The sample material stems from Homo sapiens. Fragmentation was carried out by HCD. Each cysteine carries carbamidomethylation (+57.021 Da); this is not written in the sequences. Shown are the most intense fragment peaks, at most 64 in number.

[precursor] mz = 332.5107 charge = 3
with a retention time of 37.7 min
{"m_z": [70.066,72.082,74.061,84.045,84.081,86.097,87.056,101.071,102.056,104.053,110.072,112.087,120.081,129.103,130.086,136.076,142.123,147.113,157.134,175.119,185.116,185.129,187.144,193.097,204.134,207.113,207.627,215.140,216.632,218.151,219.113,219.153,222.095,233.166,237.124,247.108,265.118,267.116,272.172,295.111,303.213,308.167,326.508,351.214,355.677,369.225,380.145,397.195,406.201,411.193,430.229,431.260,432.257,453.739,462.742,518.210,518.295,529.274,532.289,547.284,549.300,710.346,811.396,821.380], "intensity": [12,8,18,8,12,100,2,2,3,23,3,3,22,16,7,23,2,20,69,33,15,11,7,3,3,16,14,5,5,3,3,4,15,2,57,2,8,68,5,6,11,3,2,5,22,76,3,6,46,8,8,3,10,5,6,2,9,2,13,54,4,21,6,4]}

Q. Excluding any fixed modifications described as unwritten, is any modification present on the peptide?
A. No, none to report.

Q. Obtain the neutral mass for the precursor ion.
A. That works out to 994.510 Da: (m/z − 1.00728) × 3.

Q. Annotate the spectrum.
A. y1 (175.12); y2 (303.21); y3 (432.26); y3++ (216.63); y4 (547.28); y5 (710.35); y5++ (355.68); y6 (811.40); y6++ (406.20); y7++ (462.74); b2 (185.13); y3-H2O++ (207.63); y4-H2O (529.27); y6-H2O++ (397.20); y7-H2O++ (453.74); a2 (157.13); parent-H2O+++ (326.51); LT-CO internal (187.14); LT internal (215.14); TY-CO internal (237.12); TY-H2O internal (247.11); TY internal (265.12); TYD internal (380.15); immonium T (74.06); immonium E-H2O (84.05); immonium K-NH3 (84.08); immonium L/I (86.10); immonium E (102.06); immonium R-NH3 (112.09); immonium Y (136.08)

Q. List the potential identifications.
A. ALTYDEKR (99%)

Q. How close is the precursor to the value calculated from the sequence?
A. +1.9 ppm, based on a calculated m/z of 332.5101.

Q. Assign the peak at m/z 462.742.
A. The peak at m/z 462.742 is y7++: the last 7 residues (LTYDEKR), charge 2+.

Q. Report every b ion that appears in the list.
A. b2.

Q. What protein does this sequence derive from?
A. Tubulin-specific chaperone D (TBCD, Q9BTW9), residues 447 to 454.